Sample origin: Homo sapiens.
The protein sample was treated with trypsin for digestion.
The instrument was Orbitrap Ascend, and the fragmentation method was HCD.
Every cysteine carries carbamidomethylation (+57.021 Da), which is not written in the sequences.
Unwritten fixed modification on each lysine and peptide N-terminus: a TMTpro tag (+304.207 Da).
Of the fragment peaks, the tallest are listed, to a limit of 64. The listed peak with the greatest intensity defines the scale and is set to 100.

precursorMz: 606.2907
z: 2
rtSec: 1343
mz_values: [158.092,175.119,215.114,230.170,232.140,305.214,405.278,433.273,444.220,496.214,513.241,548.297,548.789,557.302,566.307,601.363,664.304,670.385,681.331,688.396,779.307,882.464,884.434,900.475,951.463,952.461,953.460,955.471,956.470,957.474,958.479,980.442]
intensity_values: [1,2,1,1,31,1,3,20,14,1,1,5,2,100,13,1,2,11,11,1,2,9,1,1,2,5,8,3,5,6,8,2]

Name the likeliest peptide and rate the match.
QPAS(ph)PDGR, 99%

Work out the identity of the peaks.
y1: 175.119
y2: 232.140
y4: 444.220
y7: 779.307
b1: 433.273
b3: 601.363
b6: 980.442
y1-NH3: 158.092
y2-NH3: 215.114
y5-H3PO4: 513.241
y7-H3PO4: 681.331
b4-H3PO4: 670.385
b6-H3PO4: 882.464
a1: 405.278
parent-H3PO4^2: 557.302
intact tag: 305.214

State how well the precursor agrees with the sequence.
The error is 0.0 ppm relative to the theoretical m/z of 606.2907.

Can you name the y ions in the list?
y1, y2, y4 and y7.

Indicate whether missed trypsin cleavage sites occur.
No site was missed.

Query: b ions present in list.
b1, b3 and b6.